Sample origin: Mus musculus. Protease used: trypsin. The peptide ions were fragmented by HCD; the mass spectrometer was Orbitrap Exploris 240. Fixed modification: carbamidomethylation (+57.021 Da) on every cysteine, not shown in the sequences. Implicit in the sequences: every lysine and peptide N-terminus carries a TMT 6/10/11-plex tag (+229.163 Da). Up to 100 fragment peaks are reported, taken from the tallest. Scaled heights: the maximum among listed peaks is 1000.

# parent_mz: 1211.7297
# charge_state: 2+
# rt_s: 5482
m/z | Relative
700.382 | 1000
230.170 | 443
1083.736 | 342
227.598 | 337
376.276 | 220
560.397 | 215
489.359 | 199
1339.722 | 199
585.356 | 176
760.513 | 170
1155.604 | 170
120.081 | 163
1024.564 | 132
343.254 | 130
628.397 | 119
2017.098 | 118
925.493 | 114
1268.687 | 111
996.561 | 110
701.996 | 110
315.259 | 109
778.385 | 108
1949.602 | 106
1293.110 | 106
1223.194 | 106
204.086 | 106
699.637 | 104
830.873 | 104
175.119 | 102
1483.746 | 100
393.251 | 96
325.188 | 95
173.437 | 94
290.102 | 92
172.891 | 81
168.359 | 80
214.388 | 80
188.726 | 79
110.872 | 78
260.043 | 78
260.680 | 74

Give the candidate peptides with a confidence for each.
INQDPQVMLAPLISIALK
Probability: 99%

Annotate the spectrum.
y1 376.276
y2 489.359
y3 560.397
y5 760.513
y8 1083.736
b1 343.254
b3 585.356
b4 700.382
b6 925.493
b7 1024.564
b8 1155.604
b9 1268.687
b10 1339.722
a1 315.259
a7 996.561
int PQV 325.188
cleaved tag 230.170